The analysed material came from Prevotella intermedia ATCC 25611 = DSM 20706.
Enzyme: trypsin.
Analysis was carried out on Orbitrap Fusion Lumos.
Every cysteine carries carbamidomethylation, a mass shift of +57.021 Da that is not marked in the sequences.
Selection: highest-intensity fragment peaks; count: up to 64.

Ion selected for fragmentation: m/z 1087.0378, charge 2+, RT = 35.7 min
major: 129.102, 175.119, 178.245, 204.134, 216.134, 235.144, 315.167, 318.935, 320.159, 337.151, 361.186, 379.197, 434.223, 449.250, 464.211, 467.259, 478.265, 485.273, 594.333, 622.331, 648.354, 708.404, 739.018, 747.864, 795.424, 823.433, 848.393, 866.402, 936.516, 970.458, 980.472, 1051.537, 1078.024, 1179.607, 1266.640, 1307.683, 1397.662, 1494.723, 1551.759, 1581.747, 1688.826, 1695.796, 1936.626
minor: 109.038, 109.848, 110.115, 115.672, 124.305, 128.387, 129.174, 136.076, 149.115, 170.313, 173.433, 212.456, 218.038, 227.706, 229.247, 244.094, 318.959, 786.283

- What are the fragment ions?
  y1 +R: 175.119
y5: 708.404
y6 +D: 823.433
y7 +I: 936.516
y8 +D: 1051.537
y9 +Q: 1179.607
y10 +S: 1266.640
y11 +M: 1397.662
y12 +P: 1494.723
y12^2: 747.864
y13 +S: 1581.747
y14 +N: 1695.796
y14^2: 848.393
b2 +SK: 216.134
b3 +Y: 379.197
b4 +V: 478.265
y16-18^2: 970.458
b3-18: 361.186
parent-18^2: 1078.024
int QD: 244.094
int YVNS: 464.211
Imm-Y: 136.076

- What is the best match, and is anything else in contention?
  SKYVNSPMSQDIDKYIER
Posterior probability: 90%